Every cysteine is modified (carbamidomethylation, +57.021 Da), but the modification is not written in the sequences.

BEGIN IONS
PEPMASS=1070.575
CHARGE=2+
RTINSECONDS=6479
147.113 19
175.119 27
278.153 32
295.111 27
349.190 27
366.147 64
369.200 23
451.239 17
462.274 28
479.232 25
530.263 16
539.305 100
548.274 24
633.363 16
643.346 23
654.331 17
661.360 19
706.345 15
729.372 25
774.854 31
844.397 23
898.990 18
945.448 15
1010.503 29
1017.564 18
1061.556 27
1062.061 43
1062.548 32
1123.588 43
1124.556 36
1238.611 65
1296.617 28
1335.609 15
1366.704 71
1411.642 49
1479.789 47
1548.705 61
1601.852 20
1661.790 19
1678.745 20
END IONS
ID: LTEFGIIKDLNEIDGIGHR
Estimated confidence: 99%
PTMs: none
Chemical formula: C95H154N26O30
Monoisotopic mass: 2139.1324 Da
Bonds covered: 11 of 18
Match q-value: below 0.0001
Taxon: Bacillus atrophaeus
Observed mass: 2139.135 Da
Stretches of unproven order: L1-E3, F4-G5, N11-I13, G15-I16, G17-H18
Fragment annotation:
- y1+, 175.119
- y3+, 369.200
- y5+, 539.305
- y6+, 654.331
- y9+, 1010.503
- y10+, 1123.588
- y11+, 1238.611
- y12+, 1366.704
- y13+, 1479.789
- y16++, 898.990
- b5+, 548.274
- b6+, 661.360
- b9+, 1017.564
- b14+, 1601.852
- b5-H2O+, 530.263
- b6-H2O+, 643.346
- a6+, 633.363
- parent-H2O++, 1061.556
- parent-NH3++, 1062.061
Probable second peptide in the scan: YMALLHDTASMTVEDLAMK (2+, m/z 1070.51): y1+ 147.113, y2+ 278.153, b2+ 295.111, y3+ 349.190, b3+ 366.147, y4+ 462.274, b4+ 479.232, y6+ 706.345, b6+ 729.372, b8+ 945.448, y12+ 1296.617, b12+ 1335.609, y13+ 1411.642, y14+ 1548.705, y15+ 1661.790, b15+ 1678.745

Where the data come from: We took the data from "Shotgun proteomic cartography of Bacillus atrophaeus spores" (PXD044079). In terms of species, the sample is from Bacillus atrophaeus ATCC 9372. Sample conditions: strain: ATCC 9372; material: spores; extract: SDS-PAGE single band, trypsin digest. Cleavage enzyme: trypsin. The instrument in this experiment was Q Exactive HF.